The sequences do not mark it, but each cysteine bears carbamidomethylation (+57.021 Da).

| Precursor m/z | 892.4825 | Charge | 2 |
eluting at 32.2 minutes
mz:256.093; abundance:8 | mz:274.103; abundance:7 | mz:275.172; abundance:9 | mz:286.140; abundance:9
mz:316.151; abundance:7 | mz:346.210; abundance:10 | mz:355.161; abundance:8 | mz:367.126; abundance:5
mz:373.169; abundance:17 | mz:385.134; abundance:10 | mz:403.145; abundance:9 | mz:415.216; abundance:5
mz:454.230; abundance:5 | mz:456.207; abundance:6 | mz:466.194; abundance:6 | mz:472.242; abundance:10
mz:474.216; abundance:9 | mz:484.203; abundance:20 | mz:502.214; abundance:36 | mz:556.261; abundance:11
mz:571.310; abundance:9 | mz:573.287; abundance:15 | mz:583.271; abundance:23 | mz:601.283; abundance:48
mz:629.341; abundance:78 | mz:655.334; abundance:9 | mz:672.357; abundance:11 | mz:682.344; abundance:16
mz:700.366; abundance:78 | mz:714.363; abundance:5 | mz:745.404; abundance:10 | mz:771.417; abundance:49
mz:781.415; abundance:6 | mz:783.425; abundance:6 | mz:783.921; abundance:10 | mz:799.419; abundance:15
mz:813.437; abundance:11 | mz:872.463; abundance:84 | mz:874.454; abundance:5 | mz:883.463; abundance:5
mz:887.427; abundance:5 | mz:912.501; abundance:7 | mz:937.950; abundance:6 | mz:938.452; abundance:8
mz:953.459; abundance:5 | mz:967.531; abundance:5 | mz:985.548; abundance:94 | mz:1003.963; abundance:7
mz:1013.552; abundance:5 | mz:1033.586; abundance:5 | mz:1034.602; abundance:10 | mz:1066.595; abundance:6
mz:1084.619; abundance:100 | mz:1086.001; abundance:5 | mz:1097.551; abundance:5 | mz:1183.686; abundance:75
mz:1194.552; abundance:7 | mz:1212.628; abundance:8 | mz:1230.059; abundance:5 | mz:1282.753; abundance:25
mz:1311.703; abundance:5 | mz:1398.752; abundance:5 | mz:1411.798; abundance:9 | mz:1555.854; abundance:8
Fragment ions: 275.172 y3 | 346.210 y4 | 629.341 y6 | 771.417 y8 | 872.463 y9 | 985.548 y10 | 1084.619 y11 | 1183.686 y12 | 1282.753 y13 | 1411.798 y14 | 1555.854 y16 | 286.140 b3 | 373.169 b4 | 502.214 b5 | 601.283 b6 | 799.419 b8 | 912.501 b9 | 1013.552 b10 | 967.531 y10-H2O | 355.161 b4-H2O | 484.203 b5-H2O | 583.271 b6-H2O | 682.344 b7-H2O | 781.415 b8-H2O | 573.287 a6 | 256.093 int(EGS-H2O) | 274.103 int(EGS) | 316.151 int(SEV) | 403.145 int(EGSE) | 415.216 int(SEVV)
Matches:
  VEGSEVVVLTAAPWAGAK (0.99)
Elemental formula: C81H130N20O25; Calculated mass: 1782.9516 Da; Cleavages seen: 12 of 17; Species: Myxococcus xanthus; Order not fixed by the main ion series: V1-E2, P13-W14, G16-K18

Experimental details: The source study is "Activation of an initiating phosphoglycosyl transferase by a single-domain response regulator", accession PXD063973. Sample: Myxococcus xanthus DK 1622. The sample: strain: DK1622 background; material: cells. Proteolytic enzyme: trypsin. The measurements used Orbitrap Exploris 480 as the mass spectrometer and HCD for fragmentation.